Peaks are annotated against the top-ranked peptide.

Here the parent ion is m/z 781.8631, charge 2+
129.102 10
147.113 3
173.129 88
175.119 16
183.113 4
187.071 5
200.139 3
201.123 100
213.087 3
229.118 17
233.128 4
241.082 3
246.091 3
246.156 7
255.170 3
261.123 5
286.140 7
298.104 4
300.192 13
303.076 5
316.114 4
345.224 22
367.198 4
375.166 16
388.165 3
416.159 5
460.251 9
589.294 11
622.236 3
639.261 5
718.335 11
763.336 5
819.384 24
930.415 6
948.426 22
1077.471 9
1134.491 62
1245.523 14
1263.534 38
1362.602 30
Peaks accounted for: 173.13: a2; 175.12: y1; 183.11: b2-H2O; 187.07: EG internal; 201.12: b2; 229.12: VE internal; 246.16: y2; 286.14: VEG internal; 298.10: EGE-H2O internal; 300.19: b3; 316.11: EGE internal; 345.22: y3; 460.25: y4; 589.29: y5; 718.34: y6; 819.38: y7; 930.42: y8-H2O; 948.43: y8; 1077.47: y9; 1134.49: y10; 1245.52: y11-H2O; 1263.53: y11; 1362.60: y12
Peptide candidates: {"TVVEGEETEEDVAR": "99%"}
Mods: none | Elemental formula: C63H103N17O29 | Bonds covered: 12 of 13 | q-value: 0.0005 | Precursor neutral mass: 1561.712 Da | Order not fixed by the main ion series: T1-V2

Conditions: Organisms in this study: Spodoptera frugiperda and Trichoplusia ni. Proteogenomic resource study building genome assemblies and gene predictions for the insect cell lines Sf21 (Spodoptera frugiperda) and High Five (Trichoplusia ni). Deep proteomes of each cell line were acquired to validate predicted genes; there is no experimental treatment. The sample: strain: Sf21; material: cells; extract: tryptic peptides, high pH reversed-phase prefractionated; method: MaxQuant Andromeda peak list, HCD FTMS. The enzyme used for digestion was trypsin. Where isotope peaks gave a fragment's charge, it was converted to its singly charged m/z.